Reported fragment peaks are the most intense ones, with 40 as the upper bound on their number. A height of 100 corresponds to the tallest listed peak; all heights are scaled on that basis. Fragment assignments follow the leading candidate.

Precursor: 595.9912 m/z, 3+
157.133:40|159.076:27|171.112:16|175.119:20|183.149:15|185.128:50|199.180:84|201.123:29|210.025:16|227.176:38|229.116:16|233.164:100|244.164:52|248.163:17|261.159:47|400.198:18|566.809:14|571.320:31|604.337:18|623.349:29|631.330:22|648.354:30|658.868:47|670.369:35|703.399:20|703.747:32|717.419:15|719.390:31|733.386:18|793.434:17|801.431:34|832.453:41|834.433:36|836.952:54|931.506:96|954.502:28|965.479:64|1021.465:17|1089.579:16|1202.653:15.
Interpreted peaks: y15²⁺ (836.952) | b2 (185.128) | a2 (157.133) | y12²⁺ (670.369) | y14²⁺ (801.431) | y7 (719.390) | y6 (648.354) | b8 (954.502) | y6-NH3 (631.330) | internal VYH (400.198) | b11-H2O²⁺ (604.337) | y2 (248.163) | y10 (1089.579) | y11 (1202.653)
Match: IAVYHLQELASAELTK - 0.90
Error: -8.7 ppm; Backbone bonds with an ion: 9 of 15; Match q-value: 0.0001; Protein match: Zinc finger protein 512 (Znf512, A0A9J7GC14); Protein positions: 349-364; Measured neutral mass: 1784.952 Da

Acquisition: Sample: Cricetulus griseus. Sample conditions: strain: CHO-K1 (monoclonal antibody producing); material: cells; medium: SFM-II; treatment: 37 °C (no shift). Proteins were digested with trypsin. Instrument: Orbitrap Eclipse, HCD.